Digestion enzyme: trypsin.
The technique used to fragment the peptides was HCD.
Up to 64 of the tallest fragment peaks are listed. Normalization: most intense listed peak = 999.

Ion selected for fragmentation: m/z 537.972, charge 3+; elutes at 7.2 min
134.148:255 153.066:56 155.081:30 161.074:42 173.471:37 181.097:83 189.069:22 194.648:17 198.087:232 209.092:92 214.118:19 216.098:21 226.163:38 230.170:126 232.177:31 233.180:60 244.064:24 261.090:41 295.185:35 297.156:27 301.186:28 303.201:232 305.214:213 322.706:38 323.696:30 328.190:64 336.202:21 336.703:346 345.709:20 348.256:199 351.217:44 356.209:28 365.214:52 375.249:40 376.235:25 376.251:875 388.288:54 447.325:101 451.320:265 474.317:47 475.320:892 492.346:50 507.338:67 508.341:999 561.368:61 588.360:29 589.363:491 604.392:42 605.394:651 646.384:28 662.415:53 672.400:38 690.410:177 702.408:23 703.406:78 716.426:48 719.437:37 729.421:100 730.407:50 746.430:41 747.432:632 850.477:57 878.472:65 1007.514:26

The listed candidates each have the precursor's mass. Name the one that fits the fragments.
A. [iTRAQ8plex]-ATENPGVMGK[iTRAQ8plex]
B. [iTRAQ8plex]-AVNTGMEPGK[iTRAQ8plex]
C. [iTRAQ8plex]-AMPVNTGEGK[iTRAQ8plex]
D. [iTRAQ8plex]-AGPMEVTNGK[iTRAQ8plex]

Final answer: B, [iTRAQ8plex]-AVNTGMEPGK[iTRAQ8plex]. A count of matched b and y ions gives 4 for A, 12 for B, 5 for C and 4 for D.

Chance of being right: 0.99
Peak annotations: int PG (155.081) | int GM-CO (161.074) | int GM (189.069) | int NT-H2O (198.087) | int VN (214.118) | int NT (216.098) | y1(2+) (226.163) | int ME (261.090) | y3(2+) (303.201) | cleaved tag (305.214) | a1 (348.256) | b1 (376.251) | a2 (447.325) | y1 (451.320) | b2 (475.320) | y2 (508.341) | a3 (561.368) | b3 (589.363) | y3 (605.394) | a4 (662.415) | b4-H2O (672.400) | b4 (690.410) | y4-H2O (716.426) | a5 (719.437) | b5-H2O (729.421) | b5-NH3 (730.407) | b5 (747.432) | a6 (850.477) | b6 (878.472) | b7 (1007.514)